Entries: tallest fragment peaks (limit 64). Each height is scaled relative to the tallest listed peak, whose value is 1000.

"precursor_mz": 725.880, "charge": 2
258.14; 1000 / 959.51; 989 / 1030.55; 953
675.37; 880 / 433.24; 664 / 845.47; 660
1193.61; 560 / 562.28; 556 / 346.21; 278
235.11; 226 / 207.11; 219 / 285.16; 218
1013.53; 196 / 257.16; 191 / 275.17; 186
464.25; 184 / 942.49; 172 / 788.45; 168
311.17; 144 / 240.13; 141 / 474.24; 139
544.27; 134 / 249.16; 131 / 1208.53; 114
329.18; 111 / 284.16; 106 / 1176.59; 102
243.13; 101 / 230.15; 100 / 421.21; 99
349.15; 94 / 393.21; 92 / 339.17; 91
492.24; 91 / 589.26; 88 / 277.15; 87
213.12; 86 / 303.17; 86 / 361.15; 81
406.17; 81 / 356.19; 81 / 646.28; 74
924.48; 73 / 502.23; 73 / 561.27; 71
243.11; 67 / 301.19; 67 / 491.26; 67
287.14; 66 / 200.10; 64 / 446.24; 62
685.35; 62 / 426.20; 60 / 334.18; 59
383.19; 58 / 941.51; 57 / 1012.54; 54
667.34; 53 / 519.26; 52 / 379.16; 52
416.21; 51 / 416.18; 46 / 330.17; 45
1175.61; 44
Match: SGIYANGIIESAQK, 0.99
Modifications: none
Molecular formula: C63H103N17O22
Calculated mass: 1449.7464 Da
Share of listed intensity explained: 88%
Backbone bonds with an ion: 10 of 13
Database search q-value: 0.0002
Organism: Chlorobaculum tepidum
Interpreted peaks: 275.17 -> y(2); 346.21 -> y(3); 433.24 -> y(4); 562.28 -> y(5); 675.37 -> y(6); 788.45 -> y(7); 845.47 -> y(8); 959.51 -> y(9); 1030.55 -> y(10); 1193.61 -> y(11); 258.14 -> b(3); 421.21 -> b(4); 492.24 -> b(5); 1176.59 -> b(12); 257.16 -> y(2)-18; 329.18 -> y(3)-17; 416.21 -> y(4)-17; 544.27 -> y(5)-18; 941.51 -> y(9)-18; 942.49 -> y(9)-17; 1012.54 -> y(10)-18; 1013.53 -> y(10)-17; 1175.61 -> y(11)-18; 240.13 -> b(3)-18; 474.24 -> b(5)-18; 589.26 -> b(6)-17; 646.28 -> b(7)-17; 230.15 -> a(3); 393.21 -> a(4); 464.25 -> a(5); 200.10 -> internal AQ; 207.11 -> internal YA-28; 235.11 -> internal YA; 243.11 -> internal ANG; 243.13 -> internal IE; 249.16 -> internal IY-28; 277.15 -> internal IY; 285.16 -> internal NGI; 287.14 -> internal SAQ; 330.17 -> internal IES; 334.18 -> internal GIY; 349.15 -> internal YAN; 356.19 -> internal ANGI; 406.17 -> internal YANG; 416.18 -> internal ESAQ

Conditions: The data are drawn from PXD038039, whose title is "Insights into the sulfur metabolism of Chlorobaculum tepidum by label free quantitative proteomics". The sample under study is from Chlorobaculum tepidum TLS. The sample: material: extracellular sulfur globules; time: 20 hours post incubation. Protease: trypsin. The peptide ions were fragmented by HCD.